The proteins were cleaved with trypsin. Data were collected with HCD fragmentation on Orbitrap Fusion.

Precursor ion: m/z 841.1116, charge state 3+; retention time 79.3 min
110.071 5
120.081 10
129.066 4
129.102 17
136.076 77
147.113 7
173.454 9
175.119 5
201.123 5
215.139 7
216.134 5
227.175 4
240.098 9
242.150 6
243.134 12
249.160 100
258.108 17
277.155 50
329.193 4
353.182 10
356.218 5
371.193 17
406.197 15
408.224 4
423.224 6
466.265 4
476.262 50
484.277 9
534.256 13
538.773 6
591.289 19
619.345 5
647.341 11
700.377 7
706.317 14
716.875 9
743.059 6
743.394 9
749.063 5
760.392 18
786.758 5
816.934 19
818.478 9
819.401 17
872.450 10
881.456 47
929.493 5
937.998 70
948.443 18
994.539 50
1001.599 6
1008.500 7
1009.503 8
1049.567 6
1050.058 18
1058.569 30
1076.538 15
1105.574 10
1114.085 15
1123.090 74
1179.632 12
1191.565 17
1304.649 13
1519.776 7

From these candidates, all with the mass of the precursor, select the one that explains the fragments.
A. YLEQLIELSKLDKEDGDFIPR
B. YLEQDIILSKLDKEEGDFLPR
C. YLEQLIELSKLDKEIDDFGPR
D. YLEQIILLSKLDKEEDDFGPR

C: YLEQLIELSKLDKEIDDFGPR.

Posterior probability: 0.99
Peaks accounted for:
* 120.081 = immonium F
* 136.076 = immonium Y
* 175.119 = y1
* 201.123 = internal LS
* 215.139 = internal LE-28
* 216.134 = internal SK
* 227.175 = internal LI
* 240.098 = internal EQ-18
* 242.150 = internal QL
* 243.134 = internal LE
* 249.160 = a2
* 258.108 = internal EQ
* 277.155 = b2
* 329.193 = y3
* 353.182 = internal LEQ-18
* 356.218 = internal LIE
* 371.193 = internal LEQ
* 406.197 = b3
* 476.262 = y4
* 484.277 = internal LEQL
* 534.256 = b4
* 538.773 = y9^2
* 591.289 = y5
* 619.345 = a5
* 647.341 = b5
* 706.317 = y6
* 716.875 = y12^2
* 743.394 = b6-17
* 749.063 = y19^3
* 760.392 = y13^2
* 786.758 = y20^3
* 816.934 = y14^2
* 819.401 = y7
* 881.456 = y15^2
* 937.998 = y16^2
* 948.443 = y8
* 994.539 = y17^2
* 1049.567 = y18-18^2
* 1050.058 = y18-17^2
* 1058.569 = y18^2
* 1076.538 = y9
* 1114.085 = y19-18^2
* 1123.090 = y19^2
* 1179.632 = y20^2
* 1191.565 = y10
* 1304.649 = y11
* 1519.776 = y13